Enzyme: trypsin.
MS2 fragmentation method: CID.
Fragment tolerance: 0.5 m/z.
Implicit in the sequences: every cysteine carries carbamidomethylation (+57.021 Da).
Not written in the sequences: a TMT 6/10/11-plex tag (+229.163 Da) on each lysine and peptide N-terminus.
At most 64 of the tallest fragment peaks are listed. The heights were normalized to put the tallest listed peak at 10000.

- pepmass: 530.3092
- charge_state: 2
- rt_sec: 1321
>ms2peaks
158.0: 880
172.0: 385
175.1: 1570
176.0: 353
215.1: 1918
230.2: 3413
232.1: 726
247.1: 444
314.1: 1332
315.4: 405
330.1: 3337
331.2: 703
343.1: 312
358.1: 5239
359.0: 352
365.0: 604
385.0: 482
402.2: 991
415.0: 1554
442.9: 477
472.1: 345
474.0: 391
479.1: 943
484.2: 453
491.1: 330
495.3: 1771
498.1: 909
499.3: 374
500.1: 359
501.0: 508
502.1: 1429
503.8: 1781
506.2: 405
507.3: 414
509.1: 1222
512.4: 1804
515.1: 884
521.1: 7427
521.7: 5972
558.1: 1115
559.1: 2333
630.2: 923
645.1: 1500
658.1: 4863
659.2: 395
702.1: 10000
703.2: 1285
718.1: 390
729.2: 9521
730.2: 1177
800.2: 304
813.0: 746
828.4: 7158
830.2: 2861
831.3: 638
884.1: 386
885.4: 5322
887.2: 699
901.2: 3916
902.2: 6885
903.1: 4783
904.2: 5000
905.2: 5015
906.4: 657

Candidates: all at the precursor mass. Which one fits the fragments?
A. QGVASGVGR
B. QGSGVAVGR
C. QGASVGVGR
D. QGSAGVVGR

Candidate B: QGSGVAVGR.

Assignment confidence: confident
Peak labels:
mz,ion
175.1,y1 +R
232.1,y2 +G
402.2,y4 +AV
501.0,y5 +V
558.1,y6 +G
645.1,y7 +S
702.1,y8 +G
358.1,b1 +Q
415.0,b2 +G
502.1,b3 +S
559.1,b4 +G
658.1,b5 +V
729.2,b6 +A
828.4,b7 +V
885.4,b8 +G
158.0,y1-NH3
385.0,y4-NH3
330.1,a1
630.2,a5
314.1,y3-NH3 or y7-H2O++
521.1,precursor-H2O++
359.0,b1 M+1
659.2,b5 M+1
703.2,y8 M+1
730.2,b6 M+1